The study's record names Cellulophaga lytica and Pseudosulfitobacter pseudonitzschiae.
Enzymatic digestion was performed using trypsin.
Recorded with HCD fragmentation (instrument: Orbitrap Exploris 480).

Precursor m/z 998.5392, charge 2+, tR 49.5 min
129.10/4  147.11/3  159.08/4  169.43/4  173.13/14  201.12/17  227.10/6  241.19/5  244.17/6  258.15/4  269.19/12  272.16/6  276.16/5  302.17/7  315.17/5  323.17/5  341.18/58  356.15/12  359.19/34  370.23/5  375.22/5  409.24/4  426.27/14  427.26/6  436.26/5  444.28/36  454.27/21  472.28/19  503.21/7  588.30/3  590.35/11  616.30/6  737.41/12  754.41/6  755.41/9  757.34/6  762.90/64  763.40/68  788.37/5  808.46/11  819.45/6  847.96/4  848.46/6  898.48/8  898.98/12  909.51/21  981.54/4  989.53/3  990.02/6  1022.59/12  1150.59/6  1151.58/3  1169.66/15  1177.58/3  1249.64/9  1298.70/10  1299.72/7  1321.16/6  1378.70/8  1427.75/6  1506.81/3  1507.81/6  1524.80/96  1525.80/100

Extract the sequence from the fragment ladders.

The neutral mass calculated from the precursor m/z 998.5392 and charge 2+ is 1995.064 Da.

y ladder, starting at 19.018 for water plus a proton, read from the C-terminus:
y1 147.11: +128.09 = K
y2 276.16: +129.05 = E
y3 375.22: +99.06 = V
y5 590.35: +215.13 = a gap that fits K + S (order open)
y7 808.46: +218.11 = a gap that fits A + F (order open)
y8 909.51: +101.05 = T
y9 1022.59: +113.08 = L/I
y10 1169.66: +147.07 = F
y11 1298.70: +129.04 = E
y12 1427.75: +129.05 = E
y13 1524.80: +97.05 = P
Final y -> MH+: 471.27 = a stretch that the mass alone does not identify

b ladder as read from the N-terminus, with a proton (1.007) as the base:
b2 201.12: +200.11 = a gap that fits L/I + S, or T + V (order open)
b3 302.17: +101.05 = T
b4 359.19: +57.02 = G
b5 472.28: +113.09 = L/I

Reading, N- to C-terminus: {200.11}TGLPEEFLT{218.11}{215.13}VEK (unresolved stretches are given as masses). Read L as L or I.

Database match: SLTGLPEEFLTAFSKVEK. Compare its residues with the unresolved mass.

- SL: calculated 200.116, observed 200.11
- AF: calculated 218.106, observed 218.11
- SK: calculated 215.127, observed 215.13
Total: 1995.056 Da calculated, 1995.064 Da from the precursor.

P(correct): 99%
Labelled peaks: y1 +K 147.11; y2 +E 276.16; y3 +V 375.22; y5 +SK 590.35; y7 +AF 808.46; y8 +T 909.51; y9 +L 1022.59; y10 +F 1169.66; y11 +E 1298.70; y12 +E 1427.75; y13 +P 1524.80; y13++ 762.90; y14++ +L 819.45; y15++ +G 847.96; y16++ +T 898.48; b2 +SL 201.12; b3 +T 302.17; b4 +G 359.19; b5 +L 472.28; y1-H2O 129.10; y2-H2O 258.15; b4-H2O 341.18; b5-H2O 454.27; a2 173.13; a5 444.28; precursor-H2O++ 989.53; precursor-NH3++ 990.02; internal TG 159.08; internal PE 227.10; internal LTG 272.16; internal PEE 356.15; internal PEEF 503.21; internal PEEFL 616.30; y13++ iso1 763.40; y15++ iso1 848.46; y16++ iso1 898.98; y13 iso1 1525.80